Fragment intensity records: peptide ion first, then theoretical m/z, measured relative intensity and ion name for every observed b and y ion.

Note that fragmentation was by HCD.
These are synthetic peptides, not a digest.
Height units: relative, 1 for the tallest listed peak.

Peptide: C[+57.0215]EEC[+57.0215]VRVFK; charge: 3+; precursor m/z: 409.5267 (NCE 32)
147.113=1.000 y1
197.128=0.017 y3^2
275.179=0.153 y4^2
290.081=0.270 b2
294.181=0.421 y2
324.713=0.200 y5^2
393.250=0.110 y3
404.729=0.483 y6^2
417.665=0.249 b6^2
419.123=0.101 b3
467.199=0.018 b7^2
469.250=0.387 y7^2
533.771=0.151 y8^2
540.734=0.054 b8^2
549.351=0.338 y4
648.419=0.316 y5
808.450=0.316 y6
834.323=0.074 b6
933.392=0.025 b7
937.492=0.054 y7

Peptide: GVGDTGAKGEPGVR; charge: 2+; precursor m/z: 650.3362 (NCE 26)
157.097=0.073 b2
175.119=0.136 y1
214.119=0.021 b3
329.146=0.066 b4
428.262=0.958 y4
430.193=0.132 b5
435.743=0.093 y9^2
486.267=1.000 y10^2
487.215=0.047 b6
543.781=0.165 y11^2
557.304=0.057 y5
558.252=0.168 b7
563.280=0.041 b13^2
572.291=0.883 y12^2
614.326=0.693 y6
621.826=0.098 y13^2
686.347=0.170 b8
742.421=0.293 y7
813.458=0.113 y8
870.479=0.335 y9
872.411=0.727 b10
971.527=0.157 y10
1086.554=0.019 y11
1125.553=0.092 b13
1143.575=0.144 y12

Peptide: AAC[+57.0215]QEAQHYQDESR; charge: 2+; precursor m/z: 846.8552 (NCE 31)
143.081=0.078 b2
175.119=0.093 y1
262.151=0.416 y2
303.112=0.310 b3
391.194=0.442 y3
431.171=0.108 b4
467.704=0.046 y7^2
506.221=0.234 y4
560.213=0.215 b5
567.252=0.072 y9^2
631.250=0.155 b6
631.773=0.076 y10^2
634.279=0.379 y5
695.803=0.097 y11^2
759.309=0.107 b7
775.818=0.591 y12^2
797.342=0.803 y6
811.337=0.169 y13^2
896.368=0.257 b8
934.401=1.000 y7
1059.431=0.144 b9
1062.460=0.455 y8
1133.497=0.618 y9
1187.490=0.089 b10
1262.540=0.345 y10
1302.517=0.122 b11
1390.598=0.157 y11
1431.559=0.071 b12
1550.629=0.016 y12